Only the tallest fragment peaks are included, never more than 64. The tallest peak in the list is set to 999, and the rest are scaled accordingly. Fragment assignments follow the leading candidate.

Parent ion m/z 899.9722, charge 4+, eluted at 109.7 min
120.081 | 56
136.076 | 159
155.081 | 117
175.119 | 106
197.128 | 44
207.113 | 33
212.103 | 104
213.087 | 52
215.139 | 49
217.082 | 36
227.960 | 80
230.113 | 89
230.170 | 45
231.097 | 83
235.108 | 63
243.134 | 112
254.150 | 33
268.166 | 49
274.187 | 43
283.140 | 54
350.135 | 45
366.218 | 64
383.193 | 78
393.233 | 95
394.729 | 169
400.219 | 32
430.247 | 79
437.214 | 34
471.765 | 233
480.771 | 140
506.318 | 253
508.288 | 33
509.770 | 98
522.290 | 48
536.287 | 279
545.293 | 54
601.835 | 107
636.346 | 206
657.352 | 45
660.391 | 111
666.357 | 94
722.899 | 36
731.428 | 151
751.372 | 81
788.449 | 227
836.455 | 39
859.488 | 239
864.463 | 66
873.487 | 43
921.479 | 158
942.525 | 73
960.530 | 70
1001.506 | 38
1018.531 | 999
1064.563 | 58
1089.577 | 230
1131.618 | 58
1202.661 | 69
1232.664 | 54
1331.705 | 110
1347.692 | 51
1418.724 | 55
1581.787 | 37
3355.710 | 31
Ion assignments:
imm(Y) 136.076
int. PG 155.081
y1 175.119
int. TL-H2O 197.128
int. AY-CO 207.113
int. TQ-H2O 212.103
int. TE-H2O 213.087
int. TL 215.139
int. DT 217.082
int. TQ 230.113
tag ion 230.170
int. TE 231.097
int. AY 235.108
int. EI 243.134
int. LPG 268.166
y2 274.187
int. PGAG 283.140
int. YAD 350.135
int. PGLD 383.193
b1 393.233
int. QLSA 400.219
b2 506.318
y4 508.288
y9++ 509.770
y5 636.346
b4 660.391
b5 731.428
y6 751.372
b6 788.449
b7 859.488
y7 864.463
y8 921.479
b8-H2O 942.525
b8 960.530
y9-NH3 1001.506
y9 1018.531
b9 1089.577
y10 1131.618
b10 1202.661
y11 1232.664
b11 1331.705
y12 1347.692
y13 1418.724
y14 1581.787
Best candidate: [+229.1629]-YLPGAGATEIELATQLSAYADTLPGLDQYAVR, confident, 99%
Mods: a TMT 6/10/11-plex tag on the N-terminus | Monoisotopic mass: 3595.8613 Da | Precursor mass error: -0.4 ppm | Matched intensity: 74% | Bonds covered: 23 of 31 | From protein: T-complex protein 1 subunit theta (CCT8, Q7K3J0) | Residues: 408-439 | Organism: Drosophila melanogaster | Precursor neutral mass: 3595.860 Da | Order not shown by the fragments: P3-G4, L12-A18, Y29-A30

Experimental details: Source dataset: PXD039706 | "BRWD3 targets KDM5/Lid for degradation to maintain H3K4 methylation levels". Organism: Drosophila melanogaster. 18-24 h embryos lysed in NP40 buffer; anti-HA magnetic bead IP; methanol/chloroform precipitation, trypsin digestion, TMT10plex labelling, pooled; MudPIT (C18/SCX) nanoLC-MS/MS with data-dependent HCD on Orbitrap. Sample conditions: material: embryos; time: 18-24 h after egg laying; extract: anti-HA immunoprecipitation; mixed conditions: BRWD3-HA IP and Oregon-R control IP, 3 replicates each. Digested with trypsin. Instrument: Orbitrap Fusion; fragmentation: HCD.